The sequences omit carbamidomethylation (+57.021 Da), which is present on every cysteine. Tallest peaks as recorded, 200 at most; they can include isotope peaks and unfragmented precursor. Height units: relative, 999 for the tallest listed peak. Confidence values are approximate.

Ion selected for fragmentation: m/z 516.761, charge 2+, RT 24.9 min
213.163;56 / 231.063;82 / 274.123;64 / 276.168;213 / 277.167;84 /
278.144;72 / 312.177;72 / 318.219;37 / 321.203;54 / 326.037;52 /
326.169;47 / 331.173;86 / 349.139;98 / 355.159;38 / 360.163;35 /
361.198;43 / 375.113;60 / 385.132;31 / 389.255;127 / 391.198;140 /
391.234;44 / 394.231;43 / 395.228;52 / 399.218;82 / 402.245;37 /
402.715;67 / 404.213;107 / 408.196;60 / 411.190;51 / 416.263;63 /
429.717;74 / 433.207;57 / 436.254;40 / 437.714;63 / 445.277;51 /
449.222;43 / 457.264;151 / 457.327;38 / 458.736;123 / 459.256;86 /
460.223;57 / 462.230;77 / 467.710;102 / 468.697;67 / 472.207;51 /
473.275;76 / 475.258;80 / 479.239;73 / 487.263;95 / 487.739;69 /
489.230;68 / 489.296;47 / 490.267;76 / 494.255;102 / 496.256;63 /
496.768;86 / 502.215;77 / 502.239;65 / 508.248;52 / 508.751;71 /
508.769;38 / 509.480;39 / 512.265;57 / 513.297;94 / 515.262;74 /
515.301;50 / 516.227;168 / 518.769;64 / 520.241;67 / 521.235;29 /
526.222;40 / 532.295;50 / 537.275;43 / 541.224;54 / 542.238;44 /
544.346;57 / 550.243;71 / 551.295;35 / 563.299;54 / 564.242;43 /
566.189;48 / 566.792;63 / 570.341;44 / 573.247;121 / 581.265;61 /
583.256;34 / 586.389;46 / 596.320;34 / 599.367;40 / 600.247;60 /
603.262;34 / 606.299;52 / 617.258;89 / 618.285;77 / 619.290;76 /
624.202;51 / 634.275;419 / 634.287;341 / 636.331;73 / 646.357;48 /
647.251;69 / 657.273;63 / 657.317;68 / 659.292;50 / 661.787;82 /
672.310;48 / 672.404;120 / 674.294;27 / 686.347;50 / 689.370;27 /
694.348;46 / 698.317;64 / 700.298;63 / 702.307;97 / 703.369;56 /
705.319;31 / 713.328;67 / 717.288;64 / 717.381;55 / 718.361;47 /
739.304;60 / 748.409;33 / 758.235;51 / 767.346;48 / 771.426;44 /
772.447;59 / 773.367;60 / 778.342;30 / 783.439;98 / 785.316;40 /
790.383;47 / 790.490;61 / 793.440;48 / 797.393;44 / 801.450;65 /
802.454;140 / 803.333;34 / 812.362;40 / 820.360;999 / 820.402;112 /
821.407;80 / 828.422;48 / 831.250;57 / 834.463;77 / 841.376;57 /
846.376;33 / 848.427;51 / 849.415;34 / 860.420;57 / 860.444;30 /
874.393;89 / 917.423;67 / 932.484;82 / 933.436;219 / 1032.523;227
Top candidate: VLWNEDTR
Estimated confidence: 99%
Theoretical neutral mass: 1031.5036 Da | Protein's organism: Brucella abortus | Observed mass: 1031.507 Da
Assigned peaks: b2 213.163; y2 276.168; y3 391.198; b4-17 496.256; precursor-17(2+) 508.248; y4 520.241; y5-17 617.258; y5 634.275; y6-17 803.333; y6 820.360; b7-17 841.376; y7 933.436

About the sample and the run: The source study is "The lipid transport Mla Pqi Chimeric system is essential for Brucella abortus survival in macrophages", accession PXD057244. The sample was prepared from Brucella abortus. Recorded for this sample: material: cell lysate; extract: Strep-tag affinity pull-down of MpcA (MagStrep XT beads). Protein digestion was performed with trypsin. The instrument was timsTOF Pro.